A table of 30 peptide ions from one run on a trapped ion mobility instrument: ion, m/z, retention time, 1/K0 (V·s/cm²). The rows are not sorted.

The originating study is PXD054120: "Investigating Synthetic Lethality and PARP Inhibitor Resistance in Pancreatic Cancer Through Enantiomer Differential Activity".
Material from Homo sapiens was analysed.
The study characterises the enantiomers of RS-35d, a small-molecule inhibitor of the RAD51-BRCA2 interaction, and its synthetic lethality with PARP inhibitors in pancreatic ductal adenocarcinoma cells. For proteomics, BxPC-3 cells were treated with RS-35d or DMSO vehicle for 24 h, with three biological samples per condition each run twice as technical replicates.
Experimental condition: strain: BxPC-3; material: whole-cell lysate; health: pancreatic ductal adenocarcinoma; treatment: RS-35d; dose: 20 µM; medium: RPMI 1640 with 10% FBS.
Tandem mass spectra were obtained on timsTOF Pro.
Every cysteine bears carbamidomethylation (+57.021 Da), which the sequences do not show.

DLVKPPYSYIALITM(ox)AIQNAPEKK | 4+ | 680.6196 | 53.6 min | 0.924
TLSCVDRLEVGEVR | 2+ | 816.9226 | 29.4 min | 1.085
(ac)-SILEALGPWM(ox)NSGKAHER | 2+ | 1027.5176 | 39.7 min | 1.219
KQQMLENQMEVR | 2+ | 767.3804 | 20.6 min | 1.023
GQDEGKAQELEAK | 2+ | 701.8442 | 13.2 min | 0.964
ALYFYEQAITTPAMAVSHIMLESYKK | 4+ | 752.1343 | 54.2 min | 1.005
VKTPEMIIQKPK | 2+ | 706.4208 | 20.8 min | 1.008
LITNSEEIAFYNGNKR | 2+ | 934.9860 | 29.8 min | 1.173
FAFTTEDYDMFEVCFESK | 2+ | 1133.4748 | 58.6 min | 1.250
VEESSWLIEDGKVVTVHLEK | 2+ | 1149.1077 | 38.0 min | 1.314
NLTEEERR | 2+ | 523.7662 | 11.2 min | 0.857
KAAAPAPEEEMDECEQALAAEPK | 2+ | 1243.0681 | 31.6 min | 1.245
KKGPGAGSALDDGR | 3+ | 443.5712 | 7.7 min | 0.753
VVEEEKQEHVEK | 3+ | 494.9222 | 7.7 min | 0.780
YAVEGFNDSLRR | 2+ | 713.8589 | 26.3 min | 1.019
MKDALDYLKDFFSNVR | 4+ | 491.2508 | 55.6 min | 0.835
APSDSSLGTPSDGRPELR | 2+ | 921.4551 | 22.6 min | 1.101
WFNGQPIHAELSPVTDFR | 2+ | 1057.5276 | 41.4 min | 1.203
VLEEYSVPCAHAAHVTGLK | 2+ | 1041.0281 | 27.7 min | 1.219
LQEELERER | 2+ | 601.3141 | 17.9 min | 0.923
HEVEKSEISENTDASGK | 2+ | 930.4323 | 12.9 min | 1.081
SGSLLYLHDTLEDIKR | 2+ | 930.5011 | 35.5 min | 1.197
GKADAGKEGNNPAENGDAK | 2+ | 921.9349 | 7.4 min | 1.084
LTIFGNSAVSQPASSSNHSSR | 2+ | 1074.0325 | 28.1 min | 1.214
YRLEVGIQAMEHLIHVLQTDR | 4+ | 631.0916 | 52.4 min | 0.877
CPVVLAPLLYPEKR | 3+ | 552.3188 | 39.8 min | 0.904
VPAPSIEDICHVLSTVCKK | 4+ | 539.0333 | 43.4 min | 0.820
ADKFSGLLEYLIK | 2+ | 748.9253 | 49.6 min | 1.038
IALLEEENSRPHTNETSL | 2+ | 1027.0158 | 30.5 min | 1.246
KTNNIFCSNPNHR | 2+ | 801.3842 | 13.8 min | 1.023